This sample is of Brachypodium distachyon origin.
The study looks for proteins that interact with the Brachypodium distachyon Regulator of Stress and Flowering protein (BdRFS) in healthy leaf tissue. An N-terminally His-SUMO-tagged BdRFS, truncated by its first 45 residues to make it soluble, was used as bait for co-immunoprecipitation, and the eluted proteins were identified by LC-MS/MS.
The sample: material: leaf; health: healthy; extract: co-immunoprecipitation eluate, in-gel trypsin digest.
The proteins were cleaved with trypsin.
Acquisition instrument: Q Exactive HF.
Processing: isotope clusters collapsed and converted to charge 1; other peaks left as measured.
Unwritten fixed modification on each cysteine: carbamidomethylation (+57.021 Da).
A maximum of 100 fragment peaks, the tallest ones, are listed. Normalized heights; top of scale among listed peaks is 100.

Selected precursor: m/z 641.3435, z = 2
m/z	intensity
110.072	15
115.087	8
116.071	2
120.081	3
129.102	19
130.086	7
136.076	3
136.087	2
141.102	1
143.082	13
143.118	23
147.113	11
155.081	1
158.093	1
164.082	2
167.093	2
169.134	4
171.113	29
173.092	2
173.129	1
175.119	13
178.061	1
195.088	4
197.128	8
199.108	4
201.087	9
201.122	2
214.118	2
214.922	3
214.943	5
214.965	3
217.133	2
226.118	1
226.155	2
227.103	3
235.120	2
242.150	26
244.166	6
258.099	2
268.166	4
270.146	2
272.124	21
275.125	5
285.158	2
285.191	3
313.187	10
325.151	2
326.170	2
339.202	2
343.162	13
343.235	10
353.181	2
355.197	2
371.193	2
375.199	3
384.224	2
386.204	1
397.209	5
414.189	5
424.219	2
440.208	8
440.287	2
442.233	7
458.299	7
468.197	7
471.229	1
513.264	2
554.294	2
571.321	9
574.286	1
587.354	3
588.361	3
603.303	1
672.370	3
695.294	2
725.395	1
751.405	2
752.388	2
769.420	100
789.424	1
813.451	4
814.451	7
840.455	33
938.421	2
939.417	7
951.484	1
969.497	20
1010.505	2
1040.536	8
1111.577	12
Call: AVAAEAPTPVAER, probability 99%
Molecular formula: C55H92N16O19 | Calculated monoisotopic mass: 1280.6725 Da | Precursor mass error: -0.0 ppm | Intensity explained: 67% | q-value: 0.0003 | From protein: Tryptophan synthase (LOC100828003, I1I0S0) | Precursor neutral mass: 1280.672 Da | Residues whose order the peaks leave open: A1-V2, P9-V10, A11-E12
Annotation: 769.420 -> y7, 840.455 -> y8, 171.113 -> b2, 242.150 -> b3, 143.118 -> a2, 272.124 -> internal AAE, 969.497 -> y9, 175.119 -> y1, 343.162 -> internal AAEA, 143.082 -> internal AA, 1111.577 -> y11, 313.187 -> b4, 571.321 -> y5, 201.087 -> internal AE, 1040.536 -> y10, 197.128 -> internal PV, 115.087 -> internal AA-CO, 442.233 -> b5, 397.209 -> internal PVAE, 268.166 -> internal PVA, 199.108 -> internal PT, 169.134 -> internal PV-CO, 285.191 -> a4, 672.370 -> y6, 375.199 -> y3, 513.264 -> b6, 371.193 -> internal VAAE, 752.388 -> y7-NH3, 554.294 -> y5-NH3, 270.146 -> internal APT, 173.092 -> internal AE-CO, 424.219 -> b5-H2O, 751.405 -> y7-H2O, 951.484 -> y9-H2O, 158.093 -> y1-NH3